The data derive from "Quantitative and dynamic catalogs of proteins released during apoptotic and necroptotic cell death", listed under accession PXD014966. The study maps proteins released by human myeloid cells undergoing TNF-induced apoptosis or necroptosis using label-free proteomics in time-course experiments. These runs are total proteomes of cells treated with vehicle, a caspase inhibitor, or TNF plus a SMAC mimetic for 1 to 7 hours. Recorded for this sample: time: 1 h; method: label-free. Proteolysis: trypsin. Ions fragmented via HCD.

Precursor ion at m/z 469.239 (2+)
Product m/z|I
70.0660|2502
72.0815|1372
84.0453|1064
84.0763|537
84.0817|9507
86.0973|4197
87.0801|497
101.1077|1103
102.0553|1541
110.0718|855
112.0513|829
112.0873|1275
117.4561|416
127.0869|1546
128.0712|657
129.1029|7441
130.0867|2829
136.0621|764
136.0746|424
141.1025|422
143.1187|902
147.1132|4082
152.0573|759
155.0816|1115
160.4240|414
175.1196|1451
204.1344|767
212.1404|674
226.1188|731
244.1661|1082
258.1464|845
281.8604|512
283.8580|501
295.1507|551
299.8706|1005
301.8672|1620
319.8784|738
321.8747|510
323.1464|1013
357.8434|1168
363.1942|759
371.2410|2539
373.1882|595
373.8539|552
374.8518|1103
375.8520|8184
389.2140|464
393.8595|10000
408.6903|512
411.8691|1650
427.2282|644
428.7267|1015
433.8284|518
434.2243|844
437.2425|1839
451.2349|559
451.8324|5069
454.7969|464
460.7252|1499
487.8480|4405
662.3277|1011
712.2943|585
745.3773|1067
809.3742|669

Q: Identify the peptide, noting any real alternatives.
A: KM(ox)EVASEK - 0.99

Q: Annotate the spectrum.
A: 72.0815: Imm-V; 84.0453: Imm-E-H2O; 84.0817: Imm-K-NH3; 101.1077: a1; 102.0553: Imm-E; 129.1029: y1-H2O; 130.0867: y1-NH3; 147.1132: y1; 212.1404: b2-CH4SO; 258.1464: y2-H2O; 323.1464: b6-NH3++; 363.1942: y3; 434.2243: y4; 437.2425: p-CH4SO++; 460.7252: p-NH3++; 662.3277: b6; 745.3773: y7-CH4SO; 809.3742: y7

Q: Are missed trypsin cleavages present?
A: 1 altogether: after K1.